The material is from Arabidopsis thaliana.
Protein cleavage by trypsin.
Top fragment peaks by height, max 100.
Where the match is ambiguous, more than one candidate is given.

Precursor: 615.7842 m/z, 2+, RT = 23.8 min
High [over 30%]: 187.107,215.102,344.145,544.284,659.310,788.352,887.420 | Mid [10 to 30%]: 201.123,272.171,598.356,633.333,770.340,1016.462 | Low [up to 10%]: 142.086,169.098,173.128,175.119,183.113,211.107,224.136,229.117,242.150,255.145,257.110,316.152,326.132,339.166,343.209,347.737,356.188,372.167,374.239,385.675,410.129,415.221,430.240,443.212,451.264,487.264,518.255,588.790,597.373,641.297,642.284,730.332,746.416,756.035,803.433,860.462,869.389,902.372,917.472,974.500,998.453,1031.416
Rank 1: DVEVEN[Deamidated]GGSAPR
Certainty: secure
Not ruled out: none
Cleavages seen: 10 of 11
Annotation:
m/z 169.098: internal AP
m/z 175.119: y1+
m/z 187.107: a2+
m/z 201.123: internal VE-CO
m/z 211.107: internal VE-H2O
m/z 215.102: b2+
m/z 229.117: internal VE
m/z 255.145: y2-NH3+
m/z 272.171: y2+
m/z 316.152: a3+
m/z 326.132: b3-H2O+
m/z 343.209: y3+
m/z 344.145: b3+
m/z 385.675: y8-H2O++
m/z 415.221: a4+
m/z 430.240: y4+
m/z 443.212: b4+
m/z 487.264: y5+
m/z 544.284: y6+
m/z 641.297: y7-H2O+
m/z 642.284: y7-NH3+
m/z 659.310: y7+
m/z 770.340: y8-H2O+
m/z 788.352: y8+
m/z 887.420: y9+
m/z 998.453: y10-H2O+
m/z 1016.462: y10+